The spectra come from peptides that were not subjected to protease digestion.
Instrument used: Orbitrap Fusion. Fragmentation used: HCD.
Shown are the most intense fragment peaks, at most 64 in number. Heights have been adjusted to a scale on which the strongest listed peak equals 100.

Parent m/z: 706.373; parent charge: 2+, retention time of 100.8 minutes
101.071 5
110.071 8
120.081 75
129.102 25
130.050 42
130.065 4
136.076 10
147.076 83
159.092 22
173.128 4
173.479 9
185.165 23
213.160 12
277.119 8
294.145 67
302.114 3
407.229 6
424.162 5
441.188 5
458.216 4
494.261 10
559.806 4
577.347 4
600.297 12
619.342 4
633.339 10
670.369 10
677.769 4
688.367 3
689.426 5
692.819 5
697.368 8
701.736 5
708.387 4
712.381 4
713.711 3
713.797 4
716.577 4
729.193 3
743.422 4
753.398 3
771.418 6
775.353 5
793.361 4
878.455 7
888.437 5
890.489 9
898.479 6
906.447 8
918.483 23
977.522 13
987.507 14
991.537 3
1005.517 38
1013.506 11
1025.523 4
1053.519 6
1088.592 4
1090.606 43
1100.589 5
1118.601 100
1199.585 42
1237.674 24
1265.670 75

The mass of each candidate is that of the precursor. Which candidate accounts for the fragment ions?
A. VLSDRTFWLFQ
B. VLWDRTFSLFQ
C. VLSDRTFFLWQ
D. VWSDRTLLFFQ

Answer B: VLWDRTFSLFQ. Per candidate, the matched b and y ions number 11 for A, 17 for B, 6 for C and 6 for D.

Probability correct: 0.99
Explained peaks: 1118.601 b9, 147.076 y1, 1265.670 b10, 120.081 immonium F, 294.145 y2, 1090.606 a9, 1199.585 y9, 130.050 y1-NH3, 1005.517 b8, 1237.674 a10, 918.483 b7, 185.165 a2, 159.092 immonium W, 987.507 b8-H2O, 977.522 a8, 213.160 b2, 600.297 y9²⁺, 1013.506 y8, 670.369 b5, 494.261 y4, 633.339 b10²⁺, 890.489 a7, 277.119 y2-NH3, 697.368 precursor-H2O²⁺, 407.229 y3, 771.418 b6, 898.479 y7, 101.071 immonium Q, 1100.589 b9-H2O, 559.806 b9²⁺, 743.422 a6, 458.216 internal WDR, 302.114 internal WD, 753.398 b6-H2O